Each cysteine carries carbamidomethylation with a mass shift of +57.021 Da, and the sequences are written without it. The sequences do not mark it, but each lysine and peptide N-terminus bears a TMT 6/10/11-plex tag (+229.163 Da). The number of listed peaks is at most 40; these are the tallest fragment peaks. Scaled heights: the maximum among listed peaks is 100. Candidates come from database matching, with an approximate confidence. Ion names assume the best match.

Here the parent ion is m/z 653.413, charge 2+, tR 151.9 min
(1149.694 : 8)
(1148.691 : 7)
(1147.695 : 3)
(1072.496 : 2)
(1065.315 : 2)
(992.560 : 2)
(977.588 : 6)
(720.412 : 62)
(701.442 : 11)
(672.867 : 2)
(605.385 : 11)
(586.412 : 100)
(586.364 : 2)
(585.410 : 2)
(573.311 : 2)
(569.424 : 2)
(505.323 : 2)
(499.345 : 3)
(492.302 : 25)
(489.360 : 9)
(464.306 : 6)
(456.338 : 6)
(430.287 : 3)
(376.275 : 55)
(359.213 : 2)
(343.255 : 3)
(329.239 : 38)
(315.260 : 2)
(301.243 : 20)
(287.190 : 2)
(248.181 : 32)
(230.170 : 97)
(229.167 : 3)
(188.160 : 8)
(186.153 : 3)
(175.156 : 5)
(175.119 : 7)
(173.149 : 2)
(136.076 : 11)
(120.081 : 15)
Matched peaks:
376.275  y1 +K
489.360  y2 +L
586.412  y3 +P
701.442  y4 +D
977.588  y6 +YI
329.239  b1 +V
492.302  b2 +Y
605.385  b3 +I
720.412  b4 +D
301.243  a1
464.306  a2
136.076  imm(Y)
230.170  intact tag
Peptide: VYIDPLK - very high
Theoretical neutral mass: 1304.8110 Da | Explained intensity: 78% | Backbone bonds with an ion: 6 of 6 | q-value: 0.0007 | Protein: Procollagen-lysine,2-oxoglutarate 5-dioxygenase 2 (PLOD2, O00469) | Protein positions: 198-204 | Organism: Homo sapiens | Observed mass: 1304.811 Da

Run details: The sample comes from Homo sapiens. The sample: material: lung tissue; clinical group: never-smoker lung adenocarcinoma without EGFR or ALK alteration; extract: tryptic peptides, high-pH reversed-phase fraction, global proteome; fraction: 16. The peptides come from proteins digested with trypsin. Instrument used: Q Exactive. Fragmentation used: HCD.